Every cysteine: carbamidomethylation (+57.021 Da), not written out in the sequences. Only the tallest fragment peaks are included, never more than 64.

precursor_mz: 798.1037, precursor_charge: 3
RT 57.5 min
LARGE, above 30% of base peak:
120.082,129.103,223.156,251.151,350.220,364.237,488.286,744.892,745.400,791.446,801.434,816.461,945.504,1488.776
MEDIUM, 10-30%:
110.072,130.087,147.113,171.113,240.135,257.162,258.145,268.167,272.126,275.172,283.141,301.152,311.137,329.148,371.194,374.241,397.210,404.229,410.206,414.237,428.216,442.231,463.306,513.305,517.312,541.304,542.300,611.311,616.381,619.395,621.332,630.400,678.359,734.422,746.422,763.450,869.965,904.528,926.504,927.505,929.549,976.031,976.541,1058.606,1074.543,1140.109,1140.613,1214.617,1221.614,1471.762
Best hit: IGN[+0.9840]GVVIHLPGLFEEAEKNVQK
Confidence in the match: almost certain, 99%
PTMs: deamidation on N3 | Theoretical neutral mass: 2391.2798 Da | Mass error: +4.0 ppm | Bond coverage: 17 of 21
Peak assignments: immonium H 110.07, immonium F 120.08, y1-18 129.10, y1-17 130.09, y1 147.11, b2 171.11, internal-IH-28 223.16, internal-IH 251.15, y2-18 257.16, a3 258.15, internal-LPG 268.17, internal-N[+0.9840]GV 272.13, y2 275.17, internal-GN[+0.9840]GV 329.15, internal-VIH 350.22, internal-IHL 364.24, internal-N[+0.9840]GVV 371.19, y3 374.24, a5 414.24, b5 442.23, internal-VIHL 463.31, y4 488.29, a6 513.31, b6 541.30, y10^2+ 611.31, y5 616.38, y13^2+ 744.89, y13^2+ iso1 745.40, a8 763.45, b8 791.45, y14^2+ 801.43, y7 816.46, y15^2+ 869.97, b9 904.53, y16^2+ 926.50, y8 945.50, b11 1058.61, y9 1074.54, y21^2+ 1140.11, y21^2+ iso1 1140.61, y10 1221.61, y13-17 1471.76, y13 1488.78

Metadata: Sample organism: Homo sapiens. Frag. method: HCD.